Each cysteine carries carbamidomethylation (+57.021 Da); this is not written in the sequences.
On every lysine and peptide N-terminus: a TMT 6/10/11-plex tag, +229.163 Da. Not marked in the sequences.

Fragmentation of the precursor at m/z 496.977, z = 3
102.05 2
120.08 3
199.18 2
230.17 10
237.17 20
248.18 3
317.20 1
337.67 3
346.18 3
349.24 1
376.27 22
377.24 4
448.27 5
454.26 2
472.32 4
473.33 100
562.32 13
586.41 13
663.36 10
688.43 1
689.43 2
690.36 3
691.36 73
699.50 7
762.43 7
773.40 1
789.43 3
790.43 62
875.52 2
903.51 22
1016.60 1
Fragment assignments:
ion	m/z
y1	376.27
y2	473.33
y2++	237.17
y3	586.41
y4	699.50
b1	377.24
b2	448.27
b3	562.32
b4	691.36
b5	790.43
b6	903.51
b7	1016.60
b5-NH3	773.40
a1	349.24
a4	663.36
a5	762.43
a6	875.52
immonium E	102.05
immonium F	120.08
cleaved tag	230.17
Best hit: FANEVILPK
Reliability: confident
Modified residues: only the fixed ones | Monoisotopic mass: 1487.9117 Da | Intensity explained: 93% | Bonds covered: 8 of 8 | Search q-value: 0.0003 | Taxon: Chaetomium thermophilum | Precursor neutral mass: 1487.909 Da | Residues whose order the peaks leave open: none

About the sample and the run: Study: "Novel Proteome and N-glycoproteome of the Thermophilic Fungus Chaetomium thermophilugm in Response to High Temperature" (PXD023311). The material is from Thermochaetoides thermophila. Recorded for this sample: strain: CGMCC 3.17990; material: mycelium; medium: CCM medium; time: 3 days growth; temperature: 30, 50 and 55 °C mixed in one TMT set; fraction: 13. Digested with trypsin. Data were collected with HCD fragmentation on Q Exactive Plus.